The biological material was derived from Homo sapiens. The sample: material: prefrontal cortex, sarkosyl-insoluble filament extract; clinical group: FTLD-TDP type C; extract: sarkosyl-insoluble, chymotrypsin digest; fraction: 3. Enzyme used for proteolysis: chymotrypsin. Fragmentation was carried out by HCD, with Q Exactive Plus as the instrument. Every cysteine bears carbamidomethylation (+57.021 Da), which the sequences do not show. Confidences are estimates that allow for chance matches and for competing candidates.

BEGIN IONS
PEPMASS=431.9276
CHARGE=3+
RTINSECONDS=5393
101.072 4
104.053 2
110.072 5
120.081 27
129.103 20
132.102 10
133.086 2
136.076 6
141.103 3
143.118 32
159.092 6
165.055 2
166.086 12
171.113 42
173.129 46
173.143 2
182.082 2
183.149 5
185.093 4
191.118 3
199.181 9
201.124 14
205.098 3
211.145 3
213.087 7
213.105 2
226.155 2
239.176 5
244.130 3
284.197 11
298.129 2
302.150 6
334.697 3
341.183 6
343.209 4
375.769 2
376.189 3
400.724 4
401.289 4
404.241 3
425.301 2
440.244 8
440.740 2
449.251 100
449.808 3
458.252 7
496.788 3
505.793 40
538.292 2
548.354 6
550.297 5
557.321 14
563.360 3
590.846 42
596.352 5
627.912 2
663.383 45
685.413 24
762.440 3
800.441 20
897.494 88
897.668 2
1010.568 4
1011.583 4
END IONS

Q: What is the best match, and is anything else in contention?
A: LGILPDKVRPW (confident)

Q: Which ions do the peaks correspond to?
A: y(7) 2+ = 449.251, y(7) = 897.494, y(10) 2+ = 590.846, b(2) = 171.113, y(8) 2+ = 505.793, a(2) = 143.118, y(5) = 685.413, y(6) = 800.441, y(4) = 557.321, b(3) = 284.197, y(7)-H2O 2+ = 440.244, int(PD) = 213.087, y(3) = 458.252, y(2) = 302.150, int(PDK) = 341.183, immonium W = 159.092, int(PDKVR) = 596.352, int(LP-CO) = 183.149, y(6) 2+ = 400.724, y(5) 2+ = 343.209, int(PD-CO) = 185.093, int(DK) = 244.130, y(8)-H2O 2+ = 496.788, y(5)-NH3 2+ = 334.697, y(1) = 205.098, int(LP) = 211.145, y(7)-NH3 2+ = 440.740

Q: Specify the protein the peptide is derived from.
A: Zinc finger and SCAN domain-containing protein 18 (ZSCAN18, Q8TBC5), residues 98 to 108.